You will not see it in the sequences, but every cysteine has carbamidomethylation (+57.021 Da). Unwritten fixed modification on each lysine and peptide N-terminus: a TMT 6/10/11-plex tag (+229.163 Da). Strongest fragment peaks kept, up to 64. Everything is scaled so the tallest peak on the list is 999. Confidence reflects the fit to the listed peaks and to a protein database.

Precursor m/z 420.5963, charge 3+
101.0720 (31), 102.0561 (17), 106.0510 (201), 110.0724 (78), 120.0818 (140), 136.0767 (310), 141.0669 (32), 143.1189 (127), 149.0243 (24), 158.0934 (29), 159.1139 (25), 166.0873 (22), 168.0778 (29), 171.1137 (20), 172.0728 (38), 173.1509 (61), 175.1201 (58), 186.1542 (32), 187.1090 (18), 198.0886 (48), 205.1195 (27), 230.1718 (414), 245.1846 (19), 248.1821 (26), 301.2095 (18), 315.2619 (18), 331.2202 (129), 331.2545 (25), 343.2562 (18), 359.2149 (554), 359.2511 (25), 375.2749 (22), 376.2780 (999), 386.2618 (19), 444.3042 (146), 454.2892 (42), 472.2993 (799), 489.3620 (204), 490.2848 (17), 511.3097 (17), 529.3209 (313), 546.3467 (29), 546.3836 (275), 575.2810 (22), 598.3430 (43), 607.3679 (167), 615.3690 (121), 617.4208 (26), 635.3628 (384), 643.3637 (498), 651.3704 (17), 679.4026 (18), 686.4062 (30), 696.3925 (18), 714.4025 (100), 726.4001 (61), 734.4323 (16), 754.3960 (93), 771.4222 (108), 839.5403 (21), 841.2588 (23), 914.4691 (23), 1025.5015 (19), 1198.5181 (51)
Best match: ELGNAGLK
Confidence: 0.99
Calculated mass: 1258.7651 Da; Error: +1.6 ppm; Explained intensity: 70%; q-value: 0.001; Neutral mass: 1258.767 Da
Peaks accounted for: 102.06 imm. E | 143.12 LG-CO internal | 171.11 LG internal | 172.07 GN internal | 230.17 tag ion | 245.18 y2 2+ | 331.22 a1 | 359.21 b1 | 359.25 y1-NH3 | 376.28 y1 | 444.30 a2 | 454.29 b2-H2O | 472.30 b2 | 489.36 y2 | 511.31 b3-H2O | 529.32 b3 | 546.38 y3 | 615.37 a4 | 617.42 y4 | 643.36 b4 | 686.41 a5 | 696.39 b5-H2O | 714.40 b5 | 754.40 b6-NH3 | 771.42 b6

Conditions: The sample originates from Cupriavidus necator H16. The sample: strain: H16; material: cells. Peptides were produced with trypsin as the protease. The mass spectrometer used for acquisition was Q Exactive. Note that fragments of known charge are reported as if singly charged.